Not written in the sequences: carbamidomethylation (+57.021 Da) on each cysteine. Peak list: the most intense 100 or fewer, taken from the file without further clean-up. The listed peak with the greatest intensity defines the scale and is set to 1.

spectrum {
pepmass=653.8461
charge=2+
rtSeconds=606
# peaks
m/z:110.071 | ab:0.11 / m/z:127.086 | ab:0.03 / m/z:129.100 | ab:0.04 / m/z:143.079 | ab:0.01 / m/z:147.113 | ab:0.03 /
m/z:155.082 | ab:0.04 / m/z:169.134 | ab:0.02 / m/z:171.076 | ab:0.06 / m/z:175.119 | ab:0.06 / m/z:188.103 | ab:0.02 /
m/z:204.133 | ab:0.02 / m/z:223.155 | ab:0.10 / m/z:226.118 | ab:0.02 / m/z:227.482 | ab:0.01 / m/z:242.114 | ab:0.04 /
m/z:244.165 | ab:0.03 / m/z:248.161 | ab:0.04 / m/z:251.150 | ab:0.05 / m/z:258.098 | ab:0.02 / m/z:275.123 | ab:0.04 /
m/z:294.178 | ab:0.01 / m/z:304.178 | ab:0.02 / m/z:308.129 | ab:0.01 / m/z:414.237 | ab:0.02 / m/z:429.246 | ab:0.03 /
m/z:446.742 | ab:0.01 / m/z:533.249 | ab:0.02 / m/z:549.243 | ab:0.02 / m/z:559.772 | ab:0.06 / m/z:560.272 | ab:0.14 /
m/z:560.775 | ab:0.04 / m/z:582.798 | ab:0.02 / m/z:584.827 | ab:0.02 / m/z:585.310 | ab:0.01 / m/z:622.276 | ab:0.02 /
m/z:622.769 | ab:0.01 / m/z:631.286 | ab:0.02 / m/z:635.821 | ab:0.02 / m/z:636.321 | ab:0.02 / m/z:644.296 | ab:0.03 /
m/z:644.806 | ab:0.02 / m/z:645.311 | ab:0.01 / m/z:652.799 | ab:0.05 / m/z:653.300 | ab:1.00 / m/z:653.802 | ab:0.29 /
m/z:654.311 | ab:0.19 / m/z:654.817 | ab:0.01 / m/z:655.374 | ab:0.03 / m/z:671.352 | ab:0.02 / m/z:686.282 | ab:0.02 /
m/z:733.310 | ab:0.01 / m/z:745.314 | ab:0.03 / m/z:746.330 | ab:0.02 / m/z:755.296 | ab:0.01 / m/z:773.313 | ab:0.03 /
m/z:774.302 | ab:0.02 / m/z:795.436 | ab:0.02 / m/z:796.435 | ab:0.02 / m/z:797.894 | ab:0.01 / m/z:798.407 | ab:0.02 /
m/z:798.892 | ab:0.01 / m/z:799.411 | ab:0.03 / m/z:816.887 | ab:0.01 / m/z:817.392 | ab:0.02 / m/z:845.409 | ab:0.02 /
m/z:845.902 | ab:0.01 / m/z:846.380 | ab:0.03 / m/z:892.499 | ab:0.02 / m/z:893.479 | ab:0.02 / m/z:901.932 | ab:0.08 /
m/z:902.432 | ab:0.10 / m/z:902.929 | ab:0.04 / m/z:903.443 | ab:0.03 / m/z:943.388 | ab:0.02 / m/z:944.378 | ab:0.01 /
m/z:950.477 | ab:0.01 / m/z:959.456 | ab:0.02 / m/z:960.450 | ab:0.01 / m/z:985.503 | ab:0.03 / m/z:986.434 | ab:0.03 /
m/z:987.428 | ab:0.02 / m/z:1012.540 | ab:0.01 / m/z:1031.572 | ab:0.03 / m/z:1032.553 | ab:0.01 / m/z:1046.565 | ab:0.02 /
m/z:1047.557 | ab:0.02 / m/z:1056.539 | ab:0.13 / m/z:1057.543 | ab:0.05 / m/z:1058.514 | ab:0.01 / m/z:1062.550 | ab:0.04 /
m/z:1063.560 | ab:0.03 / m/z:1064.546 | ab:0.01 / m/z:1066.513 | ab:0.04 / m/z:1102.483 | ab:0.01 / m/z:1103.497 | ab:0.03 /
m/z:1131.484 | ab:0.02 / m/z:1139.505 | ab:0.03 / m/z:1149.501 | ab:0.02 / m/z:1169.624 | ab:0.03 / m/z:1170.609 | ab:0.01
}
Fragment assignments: y1 at 175.119, y7 at 671.352, y8 at 799.411, y10 at 985.503, y11 at 1056.539, y12 at 1169.624, y12++ at 585.310, b2 at 251.150, b3-H2O at 304.178, a2 at 223.155, H immonium at 110.071, y11 M+1 at 1057.543
Best candidate: HIASVQGSAPSPR
Posterior probability: 0.99
Molecular formula: C55H91N19O18 | Calculated monoisotopic mass: 1305.6789 Da | Error: -1.0 ppm | Explained intensity: 15% | Cleavages seen: 6 of 12 | Protein's organism: Bos taurus | Neutral mass: 1305.678 Da

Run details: In terms of species, the sample is from Bos taurus. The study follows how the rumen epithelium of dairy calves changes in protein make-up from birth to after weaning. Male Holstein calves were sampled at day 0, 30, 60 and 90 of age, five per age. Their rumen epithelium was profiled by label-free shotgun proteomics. The protease used was trypsin. Precursors were fragmented using HCD; instrument: Q Exactive HF.